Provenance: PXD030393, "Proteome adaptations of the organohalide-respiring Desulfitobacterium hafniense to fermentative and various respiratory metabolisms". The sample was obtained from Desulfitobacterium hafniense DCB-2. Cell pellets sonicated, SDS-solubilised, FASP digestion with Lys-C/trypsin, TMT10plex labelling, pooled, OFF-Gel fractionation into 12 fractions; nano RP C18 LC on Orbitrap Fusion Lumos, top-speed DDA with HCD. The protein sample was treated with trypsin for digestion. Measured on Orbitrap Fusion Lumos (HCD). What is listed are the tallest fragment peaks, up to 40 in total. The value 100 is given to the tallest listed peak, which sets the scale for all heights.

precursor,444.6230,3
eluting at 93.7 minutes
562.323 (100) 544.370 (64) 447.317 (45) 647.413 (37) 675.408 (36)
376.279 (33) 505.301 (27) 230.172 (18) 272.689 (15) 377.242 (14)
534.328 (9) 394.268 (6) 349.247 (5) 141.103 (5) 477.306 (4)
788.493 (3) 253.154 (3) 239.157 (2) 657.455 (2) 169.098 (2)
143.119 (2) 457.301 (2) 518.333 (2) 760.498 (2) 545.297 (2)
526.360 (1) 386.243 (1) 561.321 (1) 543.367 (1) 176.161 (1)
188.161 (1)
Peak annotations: 141.103 = PA-CO internal, 169.098 = PA internal, 230.172 = intact tag, 272.689 = y3 2+, 349.247 = a1, 376.279 = y1, 377.242 = b1, 447.317 = y2, 477.306 = a2, 505.301 = b2, 526.360 = y3-H2O, 534.328 = a3, 544.370 = y3, 545.297 = b3-NH3, 562.323 = b3, 647.413 = a4, 657.455 = y4, 675.408 = b4, 760.498 = a5, 788.493 = b5
Peptide matches: {"[TMT6plex]-FQGIIPAK[TMT6plex]": "99%"}
Modified residues: a TMT 6/10/11-plex tag on the N-terminus and a TMT 6/10/11-plex tag on K8
Theoretical neutral mass: 1330.8379 Da
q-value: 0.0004
Source protein: Beta sliding clamp (Dhaf_0002, B8FXW7)
Organism: Desulfitobacterium hafniense